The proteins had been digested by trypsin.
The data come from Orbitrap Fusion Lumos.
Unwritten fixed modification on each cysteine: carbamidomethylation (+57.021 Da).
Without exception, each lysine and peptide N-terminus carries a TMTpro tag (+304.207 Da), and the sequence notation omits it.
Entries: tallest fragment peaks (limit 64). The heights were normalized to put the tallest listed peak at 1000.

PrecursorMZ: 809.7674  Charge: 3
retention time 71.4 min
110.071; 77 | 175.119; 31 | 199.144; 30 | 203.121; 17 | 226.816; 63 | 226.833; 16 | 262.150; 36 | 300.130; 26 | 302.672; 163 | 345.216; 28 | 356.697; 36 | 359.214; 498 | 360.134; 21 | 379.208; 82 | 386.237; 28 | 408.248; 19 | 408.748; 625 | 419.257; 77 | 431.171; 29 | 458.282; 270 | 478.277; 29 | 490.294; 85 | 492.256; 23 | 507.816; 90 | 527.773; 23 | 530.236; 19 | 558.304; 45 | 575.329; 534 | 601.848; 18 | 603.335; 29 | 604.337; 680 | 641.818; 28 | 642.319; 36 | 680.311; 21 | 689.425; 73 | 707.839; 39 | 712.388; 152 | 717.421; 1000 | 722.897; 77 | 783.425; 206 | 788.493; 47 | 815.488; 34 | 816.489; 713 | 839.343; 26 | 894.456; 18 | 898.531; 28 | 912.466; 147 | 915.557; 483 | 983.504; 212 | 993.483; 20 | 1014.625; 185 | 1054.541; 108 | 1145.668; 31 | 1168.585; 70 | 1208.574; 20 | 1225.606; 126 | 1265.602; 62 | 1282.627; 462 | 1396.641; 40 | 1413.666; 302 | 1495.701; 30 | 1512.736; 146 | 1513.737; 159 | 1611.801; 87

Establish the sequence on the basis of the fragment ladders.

The precursor, m/z 809.7674 with charge state 3+, has neutral mass 2426.280 Da.

Beginning at water plus a proton (19.018), read the y ions from the C-terminus:
y1 175.119: +156.101 = R
y3 379.208: +204.089 = a gap, perhaps F + G
y4 478.277: +99.069 = V
y5 575.329: +97.052 = P
y6 712.388: +137.059 = H
y7 783.425: +71.037 = A
y8 912.466: +129.041 = E
y9 983.504: +71.038 = A
y10 1054.541: +71.037 = A
y11 1168.585: +114.044 = N
y12 1225.606: +57.021 = G
y13 1282.627: +57.021 = G
y14 1413.666: +131.039 = M
y15 1512.736: +99.070 = V
y16 1611.801: +99.065 = V
The whole peptide (MH+) lies 815.49 above the last y ion, matching a gap, not read here

Start at 1.007 (a proton) and follow the b series from the N-terminus:
b1 419.257: +418.250 = N with the terminal +304.21
b2 490.294: +71.037 = A
b3 604.337: +114.043 = N
b4 717.421: +113.084 = L/I
b5 816.489: +99.068 = V
b6 915.557: +99.068 = V
b7 1014.625: +99.068 = V
b8 1145.668: +131.043 = M

Sequence with mass gaps: NANLVVVMGGNAAEAHPV{204.089}R. Each L may be isoleucine.

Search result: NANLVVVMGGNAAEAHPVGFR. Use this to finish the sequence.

204.089 = GF (calculated 204.090)
Its calculated mass is 2426.281 Da, and the precursor gives 2426.280.

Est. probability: 0.99
Fragment matches:
110.071: imm. H
175.119: y1
199.144: VV internal
300.130: GGNA internal
356.697: y6^2
360.134: MGGN internal
379.208: y3
419.257: b1
478.277: y4
490.294: b2
492.256: y9^2
527.773: y10^2
558.304: y5-NH3
575.329: y5
604.337: b3
641.818: y13^2
642.319: y13^2 13C
689.425: a4
712.388: y6
717.421: b4
783.425: y7
788.493: a5
816.489: b5
894.456: y8-H2O
898.531: b6-NH3
912.466: y8
915.557: b6
983.504: y9
1014.625: b7
1054.541: y10
1145.668: b8
1168.585: y11
1208.574: y12-NH3
1225.606: y12
1265.602: y13-NH3
1282.627: y13
1396.641: y14-NH3
1413.666: y14
1495.701: y15-NH3
1512.736: y15
1513.737: y15 13C
1611.801: y16